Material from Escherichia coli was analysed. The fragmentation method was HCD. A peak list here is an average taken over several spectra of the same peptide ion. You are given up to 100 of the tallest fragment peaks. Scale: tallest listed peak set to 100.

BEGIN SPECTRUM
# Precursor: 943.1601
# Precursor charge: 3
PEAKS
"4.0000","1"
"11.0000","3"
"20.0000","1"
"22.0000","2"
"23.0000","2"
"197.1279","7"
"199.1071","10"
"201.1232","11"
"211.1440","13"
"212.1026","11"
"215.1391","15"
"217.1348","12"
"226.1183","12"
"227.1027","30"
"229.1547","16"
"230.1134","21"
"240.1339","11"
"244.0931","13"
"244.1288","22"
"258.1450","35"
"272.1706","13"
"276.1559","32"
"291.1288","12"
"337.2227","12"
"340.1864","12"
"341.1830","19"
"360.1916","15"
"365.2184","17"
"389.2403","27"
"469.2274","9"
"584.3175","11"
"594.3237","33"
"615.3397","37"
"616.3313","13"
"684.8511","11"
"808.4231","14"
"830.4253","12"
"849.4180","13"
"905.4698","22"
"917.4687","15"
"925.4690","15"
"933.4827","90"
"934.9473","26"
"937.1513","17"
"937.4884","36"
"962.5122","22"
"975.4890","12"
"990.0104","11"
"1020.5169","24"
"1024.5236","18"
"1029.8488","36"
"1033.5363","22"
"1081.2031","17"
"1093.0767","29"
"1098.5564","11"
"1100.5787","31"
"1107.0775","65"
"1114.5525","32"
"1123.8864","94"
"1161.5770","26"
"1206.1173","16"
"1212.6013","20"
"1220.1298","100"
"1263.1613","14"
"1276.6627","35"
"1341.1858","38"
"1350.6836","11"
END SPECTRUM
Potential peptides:
#1 LPEMINSVRGDRSPVVDISFPEIEK	0.99
Chemical formula: C124H203N33O40S
Explained intensity: 54%
Residues whose order the peaks leave open: M4-I5, N6-D11, S13-D17, P21-E22
Ion assignments:
ion	m/z
internal PV	197.1279
internal PE-CO	199.1071
internal IS	201.1232
b2	211.1440
internal PE	227.1027
y2-H2O	258.1450
y2	276.1559
b3	340.1864
y3	389.2403
internal PEIE	469.2274
b5	584.3175
y5	615.3397
b12 2+	684.8511
y14 2+	808.4231
y7	849.4180
y24 3+	905.4698
b17 2+	933.4827
precursor-H2O 3+	937.1513
precursor-NH3 3+	937.4884
y8	962.5122
b18 2+	990.0104
b19-H2O 2+	1024.5236
b19 2+	1033.5363
b20-NH3 2+	1098.5564
b20 2+	1107.0775
b11	1212.6013
b22 2+	1220.1298
b23 2+	1276.6627
b24 2+	1341.1858
b12-H2O	1350.6836